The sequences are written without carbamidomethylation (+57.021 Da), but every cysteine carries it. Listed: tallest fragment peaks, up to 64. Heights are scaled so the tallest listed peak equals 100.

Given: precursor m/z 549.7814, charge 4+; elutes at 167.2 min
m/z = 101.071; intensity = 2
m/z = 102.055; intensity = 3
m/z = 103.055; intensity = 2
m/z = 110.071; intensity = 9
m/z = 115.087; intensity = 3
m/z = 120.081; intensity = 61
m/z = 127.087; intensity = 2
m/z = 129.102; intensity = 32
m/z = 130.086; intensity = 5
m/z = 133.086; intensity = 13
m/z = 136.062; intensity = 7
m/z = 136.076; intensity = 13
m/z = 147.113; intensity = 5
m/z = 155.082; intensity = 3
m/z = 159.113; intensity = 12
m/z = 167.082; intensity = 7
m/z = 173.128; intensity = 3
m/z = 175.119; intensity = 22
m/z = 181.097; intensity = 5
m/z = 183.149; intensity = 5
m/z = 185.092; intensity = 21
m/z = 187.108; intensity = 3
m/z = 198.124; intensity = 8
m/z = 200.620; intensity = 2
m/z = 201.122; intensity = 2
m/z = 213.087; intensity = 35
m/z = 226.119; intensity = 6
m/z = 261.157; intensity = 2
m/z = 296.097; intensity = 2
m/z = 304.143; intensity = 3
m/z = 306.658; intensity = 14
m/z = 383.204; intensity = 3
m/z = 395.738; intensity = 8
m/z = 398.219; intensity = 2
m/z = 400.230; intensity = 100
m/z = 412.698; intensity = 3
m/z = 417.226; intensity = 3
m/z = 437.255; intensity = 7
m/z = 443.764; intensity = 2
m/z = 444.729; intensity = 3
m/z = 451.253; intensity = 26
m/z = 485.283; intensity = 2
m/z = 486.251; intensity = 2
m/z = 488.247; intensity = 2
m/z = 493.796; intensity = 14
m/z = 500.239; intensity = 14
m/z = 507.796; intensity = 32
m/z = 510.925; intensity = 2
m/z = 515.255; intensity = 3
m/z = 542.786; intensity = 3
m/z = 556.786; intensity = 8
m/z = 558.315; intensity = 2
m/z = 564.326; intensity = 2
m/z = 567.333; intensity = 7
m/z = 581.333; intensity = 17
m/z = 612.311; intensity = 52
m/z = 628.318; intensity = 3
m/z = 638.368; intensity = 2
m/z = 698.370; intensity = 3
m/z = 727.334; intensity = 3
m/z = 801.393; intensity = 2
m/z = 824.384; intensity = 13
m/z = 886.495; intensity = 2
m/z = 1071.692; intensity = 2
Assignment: KS(ph)PRPAGPQLFLPDPDPQR
Match probability: 99%
Monoisotopic mass: 2195.0889 Da
Share of listed intensity explained: 69%
Matched peaks: 101.071 = imm. Q | 120.081 = imm. F | 127.087 = int. GP-CO | 155.082 = int. GP | 175.119 = y1 | 185.092 = int. PD-CO | 198.124 = b2-H3PO4 | 200.620 = y3++ | 213.087 = int. PD | 226.119 = int. PQ | 261.157 = int. LF | 296.097 = b2 | 306.658 = y5++ | 383.204 = y3-NH3 | 400.230 = y3 | 412.698 = y7++ | 451.253 = b9-H3PO4++ | 500.239 = b9++ | 507.796 = b10-H3PO4++ | 515.255 = y4 | 556.786 = b10++ | 581.333 = b11-H3PO4++ | 612.311 = y5 | 727.334 = y6 | 824.384 = y7

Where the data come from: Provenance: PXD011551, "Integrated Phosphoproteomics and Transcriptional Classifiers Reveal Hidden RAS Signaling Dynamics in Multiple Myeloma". The sample material stems from Homo sapiens. Sample details: health: multiple myeloma; strain: AMO-1; extract: phosphopeptide enrichment (Fe3+-IMAC). Proteins were cut into peptides with trypsin. The instrument in this experiment was Q Exactive Plus; ions were fragmented by HCD.